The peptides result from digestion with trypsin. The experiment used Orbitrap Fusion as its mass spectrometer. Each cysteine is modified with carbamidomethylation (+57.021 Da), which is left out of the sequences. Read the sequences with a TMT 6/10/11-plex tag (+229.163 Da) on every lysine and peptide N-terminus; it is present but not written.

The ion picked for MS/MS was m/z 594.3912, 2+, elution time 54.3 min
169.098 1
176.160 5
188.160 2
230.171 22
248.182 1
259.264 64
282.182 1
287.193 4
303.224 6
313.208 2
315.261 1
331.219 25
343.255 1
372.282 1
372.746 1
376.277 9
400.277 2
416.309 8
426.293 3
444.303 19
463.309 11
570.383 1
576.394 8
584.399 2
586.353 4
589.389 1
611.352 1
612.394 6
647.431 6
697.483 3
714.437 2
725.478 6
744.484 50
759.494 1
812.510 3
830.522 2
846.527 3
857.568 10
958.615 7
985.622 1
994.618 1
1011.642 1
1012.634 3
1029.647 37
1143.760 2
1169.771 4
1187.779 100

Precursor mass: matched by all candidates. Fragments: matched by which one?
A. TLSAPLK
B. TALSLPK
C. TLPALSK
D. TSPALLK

Candidate C. Matched b and y ions by option: 7 for A, 4 for B, 12 for C and 4 for D.

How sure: 99%
Fragment ions: 230.171 is whole tag, 282.182 is internal LPA, 303.224 is a_1+, 331.219 is b_1+, 372.746 is y_5++, 376.277 is y_1+, 416.309 is a_2+, 426.293 is b_2-H2O+, 444.303 is b_2+, 463.309 is y_2+, 576.394 is y_3+, 584.399 is a_4+, 612.394 is b_4+, 647.431 is y_4+, 697.483 is a_5+, 725.478 is b_5+, 744.484 is y_5+, 812.510 is b_6+, 857.568 is y_6+, 1187.779 is parent+